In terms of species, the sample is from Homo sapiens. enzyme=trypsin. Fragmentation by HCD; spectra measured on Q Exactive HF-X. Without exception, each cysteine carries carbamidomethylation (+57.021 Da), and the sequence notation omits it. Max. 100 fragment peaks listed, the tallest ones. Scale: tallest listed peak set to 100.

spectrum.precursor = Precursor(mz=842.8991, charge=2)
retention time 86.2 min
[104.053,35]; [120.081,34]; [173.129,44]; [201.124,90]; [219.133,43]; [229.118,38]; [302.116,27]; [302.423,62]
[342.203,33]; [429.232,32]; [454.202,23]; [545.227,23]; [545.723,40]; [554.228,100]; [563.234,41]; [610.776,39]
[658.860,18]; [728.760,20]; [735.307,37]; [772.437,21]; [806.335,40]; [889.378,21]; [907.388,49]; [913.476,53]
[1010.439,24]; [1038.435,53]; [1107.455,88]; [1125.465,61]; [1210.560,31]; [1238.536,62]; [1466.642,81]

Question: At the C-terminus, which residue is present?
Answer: That is serine (S).

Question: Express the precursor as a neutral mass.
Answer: Multiplying (m/z − 1.00728) by 2 gives a neutral mass of 1683.784 Da.

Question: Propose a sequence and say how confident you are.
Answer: YRGDQDATMSILDIS
Probability: 0.99

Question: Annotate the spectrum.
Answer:
104.053: imm M
201.124: y2-H2O
219.133: y2
229.118: internal-LD
342.203: internal-ILD
429.232: y4-H2O
454.202: b8++
554.228: b10-H2O++
563.234: b10++
610.776: b11-H2O++
735.307: b6
806.335: b7
889.378: b8-H2O
907.388: b8
1010.439: a9
1038.435: b9
1107.455: b10-H2O
1125.465: b10
1238.536: b11
1466.642: b13